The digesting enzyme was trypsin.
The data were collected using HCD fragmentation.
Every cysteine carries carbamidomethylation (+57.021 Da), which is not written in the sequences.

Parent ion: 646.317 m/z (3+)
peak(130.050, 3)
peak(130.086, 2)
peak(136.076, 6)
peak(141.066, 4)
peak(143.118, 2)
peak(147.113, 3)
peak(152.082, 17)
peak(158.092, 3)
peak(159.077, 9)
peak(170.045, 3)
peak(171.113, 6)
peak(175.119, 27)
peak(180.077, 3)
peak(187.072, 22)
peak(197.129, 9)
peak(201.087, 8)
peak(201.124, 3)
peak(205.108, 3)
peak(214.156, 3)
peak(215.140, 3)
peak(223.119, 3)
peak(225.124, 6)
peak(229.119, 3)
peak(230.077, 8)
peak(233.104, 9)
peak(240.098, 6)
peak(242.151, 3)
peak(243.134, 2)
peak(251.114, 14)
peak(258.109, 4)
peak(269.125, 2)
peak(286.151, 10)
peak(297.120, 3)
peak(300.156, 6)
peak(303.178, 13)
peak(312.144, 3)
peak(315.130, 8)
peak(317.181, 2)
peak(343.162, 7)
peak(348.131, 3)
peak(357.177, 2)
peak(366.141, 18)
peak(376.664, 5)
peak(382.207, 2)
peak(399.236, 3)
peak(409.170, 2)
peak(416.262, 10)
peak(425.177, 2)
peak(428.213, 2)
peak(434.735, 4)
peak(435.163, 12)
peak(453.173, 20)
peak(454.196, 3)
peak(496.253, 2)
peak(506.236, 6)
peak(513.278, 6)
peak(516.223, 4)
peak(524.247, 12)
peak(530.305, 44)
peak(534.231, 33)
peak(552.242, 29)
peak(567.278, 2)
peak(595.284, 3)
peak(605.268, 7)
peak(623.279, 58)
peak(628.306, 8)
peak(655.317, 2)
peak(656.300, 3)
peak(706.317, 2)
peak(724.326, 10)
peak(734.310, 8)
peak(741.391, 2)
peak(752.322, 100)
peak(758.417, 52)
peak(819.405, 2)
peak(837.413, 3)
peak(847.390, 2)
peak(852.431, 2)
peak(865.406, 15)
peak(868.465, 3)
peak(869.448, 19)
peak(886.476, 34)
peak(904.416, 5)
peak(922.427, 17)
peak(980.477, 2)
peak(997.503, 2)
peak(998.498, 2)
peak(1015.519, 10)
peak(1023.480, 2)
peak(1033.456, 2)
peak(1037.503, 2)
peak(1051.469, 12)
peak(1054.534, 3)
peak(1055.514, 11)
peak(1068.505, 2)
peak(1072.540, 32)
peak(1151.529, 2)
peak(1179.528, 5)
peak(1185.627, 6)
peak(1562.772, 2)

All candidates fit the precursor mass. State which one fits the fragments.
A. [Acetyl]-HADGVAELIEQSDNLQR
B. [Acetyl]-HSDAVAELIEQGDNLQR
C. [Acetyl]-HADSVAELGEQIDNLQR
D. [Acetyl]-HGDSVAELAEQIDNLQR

C: [Acetyl]-HADSVAELGEQIDNLQR. b and y ions matched to peaks: 7 for A, 14 for B, 22 for C and 11 for D.

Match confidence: firm
Labelled peaks:
- 143.118: VA-CO internal
- 152.082: a(1)
- 158.092: y(1)-NH3
- 159.077: AD-CO internal
- 171.113: VA internal
- 175.119: y(1)
- 180.077: b(1)
- 187.072: AD internal
- 201.087: AE internal
- 201.124: ID-CO internal
- 214.156: QI-CO internal
- 215.140: EL-CO internal
- 223.119: a(2)
- 225.124: EL-H2O internal
- 229.119: ID internal
- 230.077: DN internal
- 233.104: b(2)-H2O
- 240.098: EQ-H2O internal
- 242.151: QI internal
- 243.134: EL internal
- 251.114: b(2)
- 258.109: EQ internal
- 286.151: y(2)-NH3
- 297.120: GEQ-H2O internal
- 300.156: VAE internal
- 303.178: y(2)
- 312.144: b(6)^2
- 315.130: GEQ internal
- 343.162: IDN internal
- 348.131: b(3)-H2O
- 357.177: QID internal
- 366.141: b(3)
- 376.664: b(7)^2
- 399.236: y(3)-NH3
- 416.262: y(3)
- 425.177: a(4)
- 428.213: LGEQ internal
- 434.735: y(7)-H2O^2
- 435.163: b(4)-H2O
- 453.173: b(4)
- 513.278: y(4)-NH3
- 524.247: a(5)
- 530.305: y(4)
- 534.231: b(5)-H2O
- 552.242: b(5)
- 595.284: a(6)
- 605.268: b(6)-H2O
- 623.279: b(6)
- 628.306: y(5)-NH3
- 724.326: a(7)
- 734.310: b(7)-H2O
- 741.391: y(6)-NH3
- 752.322: b(7)
- 758.417: y(6)
- 837.413: a(8)
- 847.390: b(8)-H2O
- 865.406: b(8)
- 868.465: y(7)-H2O
- 869.448: y(7)-NH3
- 886.476: y(7)
- 904.416: b(9)-H2O
- 922.427: b(9)
- 997.503: y(8)-H2O
- 998.498: y(8)-NH3
- 1015.519: y(8)
- 1023.480: a(10)
- 1033.456: b(10)-H2O
- 1051.469: b(10)
- 1054.534: y(9)-H2O
- 1055.514: y(9)-NH3
- 1072.540: y(9)
- 1151.529: a(11)
- 1179.528: b(11)
- 1185.627: y(10)